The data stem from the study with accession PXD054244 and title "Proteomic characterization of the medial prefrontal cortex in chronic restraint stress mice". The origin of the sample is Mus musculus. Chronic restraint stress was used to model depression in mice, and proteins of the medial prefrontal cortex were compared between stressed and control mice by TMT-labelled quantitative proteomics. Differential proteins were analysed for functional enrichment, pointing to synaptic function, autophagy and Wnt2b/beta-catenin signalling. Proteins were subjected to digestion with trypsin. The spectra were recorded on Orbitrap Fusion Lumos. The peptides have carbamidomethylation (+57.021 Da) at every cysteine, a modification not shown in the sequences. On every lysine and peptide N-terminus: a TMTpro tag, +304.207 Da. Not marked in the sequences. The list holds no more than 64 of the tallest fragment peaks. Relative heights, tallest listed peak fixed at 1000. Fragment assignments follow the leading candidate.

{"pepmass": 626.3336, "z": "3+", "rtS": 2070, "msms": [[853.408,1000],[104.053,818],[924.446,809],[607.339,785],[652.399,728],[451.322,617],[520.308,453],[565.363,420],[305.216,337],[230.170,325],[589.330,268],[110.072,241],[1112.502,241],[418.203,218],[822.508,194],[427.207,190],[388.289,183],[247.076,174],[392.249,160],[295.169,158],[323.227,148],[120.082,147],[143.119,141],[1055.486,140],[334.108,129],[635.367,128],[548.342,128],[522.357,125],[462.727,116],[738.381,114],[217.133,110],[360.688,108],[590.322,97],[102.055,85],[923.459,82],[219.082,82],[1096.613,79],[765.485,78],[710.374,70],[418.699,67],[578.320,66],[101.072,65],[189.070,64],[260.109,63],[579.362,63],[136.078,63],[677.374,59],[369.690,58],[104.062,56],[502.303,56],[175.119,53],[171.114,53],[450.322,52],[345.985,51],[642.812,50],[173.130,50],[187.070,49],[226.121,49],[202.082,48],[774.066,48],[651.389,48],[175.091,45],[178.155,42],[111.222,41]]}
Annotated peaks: 451.322 [y1+], 565.363 [y2+], 652.399 [y3+], 765.485 [y4+], 822.508 [y5+], 392.249 [b1+], 520.308 [b2+], 607.339 [b3+], 738.381 [b4+], 853.408 [b5+], 924.446 [b6+], 1055.486 [b7+], 1112.502 [b8+], 548.342 [y2-NH3+], 635.367 [y3-NH3+], 589.330 [b3-H2O+], 143.119 [internal GL-CO], 171.114 [internal GL], 187.070 [internal DA], 189.070 [internal MG], 202.082 [internal SN], 219.082 [internal SM], 247.076 [internal MD], 260.109 [internal AMG], 334.108 [internal SMD], 101.072 [Q immonium], 104.053 [M immonium], 305.216 [tag ion]
Match: SQSMDAMGLSNK
Certainty: firm
Formula: C65[13C]14H135N17[15N]4O26S2
Precursor neutral mass: 1875.979 Da
Stretches of unproven order: none